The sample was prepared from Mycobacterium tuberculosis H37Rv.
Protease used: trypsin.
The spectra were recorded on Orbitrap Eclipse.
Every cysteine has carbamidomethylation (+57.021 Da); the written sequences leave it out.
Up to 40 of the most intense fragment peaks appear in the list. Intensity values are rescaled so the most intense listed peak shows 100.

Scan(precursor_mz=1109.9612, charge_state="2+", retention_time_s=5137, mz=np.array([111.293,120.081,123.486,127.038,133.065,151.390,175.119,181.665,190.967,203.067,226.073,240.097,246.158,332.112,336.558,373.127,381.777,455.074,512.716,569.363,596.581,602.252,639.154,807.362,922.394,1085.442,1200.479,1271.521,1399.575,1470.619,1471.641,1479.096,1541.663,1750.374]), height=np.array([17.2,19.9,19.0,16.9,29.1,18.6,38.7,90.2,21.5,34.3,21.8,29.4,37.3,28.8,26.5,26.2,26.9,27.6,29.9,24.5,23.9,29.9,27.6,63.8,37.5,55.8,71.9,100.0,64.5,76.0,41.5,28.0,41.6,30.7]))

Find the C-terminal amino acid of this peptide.
Arginine (R).

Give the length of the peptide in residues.
Peptide length = 20 residues.

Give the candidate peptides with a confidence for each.
SDEQFAAAQADYDEAMTEAR - near certain

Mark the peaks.
- 120.08: Imm-F
- 175.12: y1
- 203.07: b2
- 246.16: y2
- 332.11: b3
- 807.36: y7
- 922.39: y8
- 1085.44: y9
- 1200.48: y10
- 1271.52: y11
- 1399.58: y12
- 1470.62: y13
- 1541.66: y14

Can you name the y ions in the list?
y1, y2, y7, y8, y9, y10, y11, y12, y13 and y14.